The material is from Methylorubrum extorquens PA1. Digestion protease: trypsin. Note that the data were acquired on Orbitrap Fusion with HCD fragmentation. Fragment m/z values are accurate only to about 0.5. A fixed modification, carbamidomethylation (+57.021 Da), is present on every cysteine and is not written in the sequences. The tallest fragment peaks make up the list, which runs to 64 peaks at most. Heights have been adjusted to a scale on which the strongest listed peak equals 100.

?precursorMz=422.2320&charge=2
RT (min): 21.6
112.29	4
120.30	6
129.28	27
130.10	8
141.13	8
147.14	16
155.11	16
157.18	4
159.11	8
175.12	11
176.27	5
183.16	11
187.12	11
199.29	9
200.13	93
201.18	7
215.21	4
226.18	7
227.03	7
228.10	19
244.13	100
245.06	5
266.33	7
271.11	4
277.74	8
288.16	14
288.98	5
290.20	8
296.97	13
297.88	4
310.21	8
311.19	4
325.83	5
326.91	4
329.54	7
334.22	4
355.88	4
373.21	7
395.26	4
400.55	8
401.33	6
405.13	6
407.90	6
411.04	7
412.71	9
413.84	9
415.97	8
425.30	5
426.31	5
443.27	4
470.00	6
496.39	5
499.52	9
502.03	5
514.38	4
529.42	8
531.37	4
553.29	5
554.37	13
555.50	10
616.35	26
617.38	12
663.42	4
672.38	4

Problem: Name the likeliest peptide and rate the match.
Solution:
1. NISVADPK (almost certain)

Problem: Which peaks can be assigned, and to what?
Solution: y(1) 147.14 | a(2) 200.13 | y(2)-H2O 226.18 | b(2) 228.10 | y(2) 244.13 | y(6) 616.35 | y(6) isotope 617.38

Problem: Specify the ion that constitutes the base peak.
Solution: The signal at m/z 244.13 is annotated y(2): the last 2 residues (PK), charge 1+.

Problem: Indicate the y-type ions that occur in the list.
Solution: y1, y2 and y6.

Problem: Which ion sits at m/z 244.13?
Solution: m/z 244.13 is labelled y(2), which refers to the last 2 residues (PK), charge 1+.

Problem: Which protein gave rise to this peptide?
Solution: Uncharacterized protein (BK022_23585, A0A1S1NVT4), residues 38 to 45 (not unique: other genes encoding it, 1).